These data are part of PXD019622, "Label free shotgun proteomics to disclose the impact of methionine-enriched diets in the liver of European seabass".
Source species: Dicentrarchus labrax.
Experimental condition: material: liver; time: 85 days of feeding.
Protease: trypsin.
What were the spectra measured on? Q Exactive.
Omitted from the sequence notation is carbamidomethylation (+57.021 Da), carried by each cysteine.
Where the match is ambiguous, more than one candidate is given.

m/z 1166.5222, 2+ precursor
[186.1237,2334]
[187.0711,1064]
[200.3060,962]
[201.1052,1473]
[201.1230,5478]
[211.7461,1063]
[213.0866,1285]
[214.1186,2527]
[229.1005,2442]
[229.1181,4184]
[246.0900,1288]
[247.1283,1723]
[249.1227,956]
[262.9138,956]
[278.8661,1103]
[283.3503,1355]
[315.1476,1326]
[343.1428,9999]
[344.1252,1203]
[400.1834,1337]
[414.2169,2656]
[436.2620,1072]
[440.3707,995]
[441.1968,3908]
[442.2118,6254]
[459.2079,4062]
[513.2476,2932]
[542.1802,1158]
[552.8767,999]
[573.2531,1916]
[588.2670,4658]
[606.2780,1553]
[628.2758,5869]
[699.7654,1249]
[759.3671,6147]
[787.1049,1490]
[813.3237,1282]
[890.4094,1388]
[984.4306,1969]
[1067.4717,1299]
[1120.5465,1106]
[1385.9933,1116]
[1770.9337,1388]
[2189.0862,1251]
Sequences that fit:
1) DIETFYNTTVEEMPMNVADL: 90%
Theoretical neutral mass: 2331.0287 Da | Mass error: +0.5 ppm | Backbone bonds with an ion: 7 of 19 | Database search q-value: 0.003 | Observed mass: 2331.030 Da | Peptide ends: one end was not made by the enzyme | Order taken from the database: D1-I2, E3-T4, Y6-T8, T9-E12, P14-A18, D19-L20
Matched peaks:
343.14	int. PMN
442.21	int. PMNV
759.37	y7
628.28	int. PMNVAD
201.12	a2
588.27	b5-H2O
229.12	b2
459.21	b4
441.20	b4-H2O
513.25	int. PMNVA
984.43	b8
247.13	y2
606.28	b5
890.41	y8
400.18	int. NVAD
1067.47	b9-H2O